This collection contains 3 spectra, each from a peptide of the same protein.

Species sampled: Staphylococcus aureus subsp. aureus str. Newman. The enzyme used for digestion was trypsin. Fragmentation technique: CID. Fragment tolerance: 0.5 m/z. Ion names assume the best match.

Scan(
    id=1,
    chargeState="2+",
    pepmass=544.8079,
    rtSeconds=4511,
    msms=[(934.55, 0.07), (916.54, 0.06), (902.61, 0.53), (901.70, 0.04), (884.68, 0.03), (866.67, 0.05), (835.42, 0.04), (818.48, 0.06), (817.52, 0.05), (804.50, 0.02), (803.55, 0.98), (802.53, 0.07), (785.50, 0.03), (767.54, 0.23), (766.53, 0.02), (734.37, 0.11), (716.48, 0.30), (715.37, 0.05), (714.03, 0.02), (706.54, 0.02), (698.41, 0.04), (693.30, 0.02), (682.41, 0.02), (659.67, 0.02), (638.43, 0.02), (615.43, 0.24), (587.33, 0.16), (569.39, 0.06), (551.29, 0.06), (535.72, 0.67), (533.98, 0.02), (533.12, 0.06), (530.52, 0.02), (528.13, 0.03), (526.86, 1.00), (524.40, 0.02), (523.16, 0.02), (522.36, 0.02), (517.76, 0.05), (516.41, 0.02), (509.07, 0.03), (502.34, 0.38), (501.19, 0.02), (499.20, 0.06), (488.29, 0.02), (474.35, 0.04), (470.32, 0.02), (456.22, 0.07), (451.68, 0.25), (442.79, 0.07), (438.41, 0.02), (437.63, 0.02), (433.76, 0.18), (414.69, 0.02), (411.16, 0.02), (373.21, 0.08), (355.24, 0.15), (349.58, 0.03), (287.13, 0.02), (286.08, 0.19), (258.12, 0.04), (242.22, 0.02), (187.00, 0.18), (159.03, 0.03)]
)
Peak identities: [(502.34, "y4"), (615.43, "y5 +L"), (716.48, "y6 +T"), (803.55, "y7 +S"), (902.61, "y8 +V"), (451.68, "y8^2"), (516.41, "y9^2 +E"), (187.00, "b2 +GE"), (286.08, "b3 +V"), (373.21, "b4 +S"), (474.35, "b5 +T"), (587.33, "b6 +L"), (734.37, "b7 +F"), (835.42, "b8 +T"), (934.55, "b9 +V"), (698.41, "y6-H2O"), (785.50, "y7-H2O"), (456.22, "b5-H2O"), (569.39, "b6-H2O"), (817.52, "b8-H2O"), (916.54, "b9-H2O"), (159.03, "a2"), (258.12, "a3"), (355.24, "y3 or b4-H2O"), (535.72, "parent-H2O^2"), (804.50, "y7 iso1")]
Best candidate: GEVSTLFTVK[+8.0142] (confidence 0.99)

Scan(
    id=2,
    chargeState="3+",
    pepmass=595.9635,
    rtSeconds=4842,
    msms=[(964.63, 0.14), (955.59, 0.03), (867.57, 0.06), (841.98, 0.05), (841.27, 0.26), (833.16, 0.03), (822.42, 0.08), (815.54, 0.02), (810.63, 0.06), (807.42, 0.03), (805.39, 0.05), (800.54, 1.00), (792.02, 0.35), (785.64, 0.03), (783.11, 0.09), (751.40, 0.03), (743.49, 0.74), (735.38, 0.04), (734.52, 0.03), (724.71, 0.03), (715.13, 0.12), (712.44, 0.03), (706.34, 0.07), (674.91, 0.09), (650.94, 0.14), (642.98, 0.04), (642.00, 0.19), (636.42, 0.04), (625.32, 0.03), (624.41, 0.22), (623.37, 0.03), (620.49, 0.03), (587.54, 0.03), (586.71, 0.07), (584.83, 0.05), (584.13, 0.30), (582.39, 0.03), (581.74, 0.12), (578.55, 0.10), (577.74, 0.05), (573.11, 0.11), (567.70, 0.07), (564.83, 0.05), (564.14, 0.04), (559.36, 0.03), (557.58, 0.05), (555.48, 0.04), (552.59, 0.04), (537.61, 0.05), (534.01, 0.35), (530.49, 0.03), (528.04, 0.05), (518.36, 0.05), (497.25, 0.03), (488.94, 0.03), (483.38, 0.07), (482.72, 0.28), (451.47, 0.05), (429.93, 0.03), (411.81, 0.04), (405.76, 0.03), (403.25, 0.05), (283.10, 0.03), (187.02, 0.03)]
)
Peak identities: [(624.41, "y6"), (810.63, "y7 +W"), (867.57, "y8 +G"), (964.63, "y9 +P"), (482.72, "y9^2"), (518.36, "y10^2 +A"), (650.94, "y12^2 +QH"), (715.13, "y13^2 +Q"), (743.49, "y14^2 +G"), (800.54, "y15^2 +N"), (534.01, "y15^3"), (751.40, "b7"), (822.42, "b8 +A"), (411.81, "b8^2"), (488.94, "b10^2 +PG"), (581.74, "b11^2 +W"), (642.00, "y12-H2O^2"), (573.11, "b11-H2O^2"), (625.32, "y6 iso1")]
Best candidate: DANGQQHAPGWGLDALK[+8.0142] (confidence 0.99)

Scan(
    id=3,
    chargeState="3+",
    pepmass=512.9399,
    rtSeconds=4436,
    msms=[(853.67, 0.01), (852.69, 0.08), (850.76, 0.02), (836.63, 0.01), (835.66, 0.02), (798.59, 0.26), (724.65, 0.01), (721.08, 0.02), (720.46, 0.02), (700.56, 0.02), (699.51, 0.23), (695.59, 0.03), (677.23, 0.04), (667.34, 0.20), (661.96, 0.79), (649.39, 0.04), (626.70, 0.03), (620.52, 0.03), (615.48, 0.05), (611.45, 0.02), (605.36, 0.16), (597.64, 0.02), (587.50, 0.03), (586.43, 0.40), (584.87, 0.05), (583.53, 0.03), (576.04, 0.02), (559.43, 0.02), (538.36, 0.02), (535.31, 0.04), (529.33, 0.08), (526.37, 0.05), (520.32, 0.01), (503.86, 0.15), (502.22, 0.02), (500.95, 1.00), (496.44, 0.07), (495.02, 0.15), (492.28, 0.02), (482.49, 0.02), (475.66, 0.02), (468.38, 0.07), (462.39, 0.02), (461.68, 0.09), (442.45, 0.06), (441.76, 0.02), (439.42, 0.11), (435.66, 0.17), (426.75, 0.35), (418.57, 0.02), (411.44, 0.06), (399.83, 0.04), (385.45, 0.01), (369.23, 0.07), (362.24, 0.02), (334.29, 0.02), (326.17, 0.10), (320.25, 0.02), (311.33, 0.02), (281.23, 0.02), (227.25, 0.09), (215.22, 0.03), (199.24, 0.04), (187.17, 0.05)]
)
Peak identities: [(369.23, "y3 +ALR[+10.0083]"), (468.38, "y4 +V"), (615.48, "y5 +F"), (435.66, "y8^2 +PGT"), (538.36, "b5"), (667.34, "b6 +E"), (411.44, "b8^2 +PG"), (461.68, "b9^2 +T"), (535.31, "b10^2 +F"), (584.87, "b11^2 +V"), (620.52, "b12^2 +A"), (699.51, "y6-NH3"), (426.75, "y8-H2O^2"), (649.39, "b6-H2O"), (700.56, "y6-NH3 iso1")]
Best candidate: EHGTIEPGTFVALR[+10.0083] (confidence 0.99)

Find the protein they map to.
Uncharacterized protein (NWMN_0347, A0A0H3K6W6).

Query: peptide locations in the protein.
GEVSTLFTVK (38-47), EHGTIEPGTFVALR (119-132), DANGQQHAPGWGLDALK (149-165).

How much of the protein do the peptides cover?
The peptides cover 41 of the 250 residues, i.e. 16%.